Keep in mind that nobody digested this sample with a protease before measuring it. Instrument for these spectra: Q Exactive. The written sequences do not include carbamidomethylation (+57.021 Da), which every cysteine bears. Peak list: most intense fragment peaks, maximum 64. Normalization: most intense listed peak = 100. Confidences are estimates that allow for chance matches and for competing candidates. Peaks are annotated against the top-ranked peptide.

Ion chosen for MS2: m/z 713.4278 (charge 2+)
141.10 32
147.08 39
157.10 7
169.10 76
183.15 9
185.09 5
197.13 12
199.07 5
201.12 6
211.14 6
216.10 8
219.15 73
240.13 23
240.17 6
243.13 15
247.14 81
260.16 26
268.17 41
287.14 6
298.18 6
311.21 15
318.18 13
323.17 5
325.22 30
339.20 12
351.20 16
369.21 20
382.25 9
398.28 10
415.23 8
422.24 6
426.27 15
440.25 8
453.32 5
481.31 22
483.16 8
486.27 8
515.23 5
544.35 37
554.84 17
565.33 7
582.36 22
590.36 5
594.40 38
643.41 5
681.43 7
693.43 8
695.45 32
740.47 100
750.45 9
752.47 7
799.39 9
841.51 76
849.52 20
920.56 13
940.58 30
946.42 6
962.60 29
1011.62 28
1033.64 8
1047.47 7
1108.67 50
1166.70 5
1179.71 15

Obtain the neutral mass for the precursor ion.
Mass (neutral) 1424.841 Da, computed as (m/z − 1.00728) × 2.

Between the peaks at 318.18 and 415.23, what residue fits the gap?
The gap comes to 97.05. The residue that fits is proline (P), residue mass 97.05.

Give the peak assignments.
{"y1+": 147.08, "y2+": 260.16, "y5+": 544.35, "y6+": 643.41, "y7+": 740.47, "y8+": 841.51, "y9+": 940.58, "y10+": 1011.62, "y11+": 1108.67, "y11++": 554.84, "y12+": 1179.71, "y12++": 590.36, "b2+": 247.14, "b3+": 318.18, "b4+": 415.23, "b5+": 486.27, "b12+": 1166.70, "y2-NH3+": 243.13, "a2+": 219.15, "internal AP-CO": 141.10, "internal GV": 157.10, "internal AP": 169.10, "internal PV": 197.13, "internal VT": 201.12, "internal APA": 240.13, "internal VAP": 268.17, "internal VTP": 298.18, "internal PVK": 325.22, "internal VAPA": 339.20, "internal PAVT": 369.21, "internal PVKG": 382.25, "internal KGVL": 398.28, "internal TPVK": 426.27, "internal PVKGV": 481.31, "internal PAVTPV": 565.33, "internal PVKGVL": 594.40}

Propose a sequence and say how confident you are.
FVAPAVTPVKGVLQ
Posterior probability: 0.99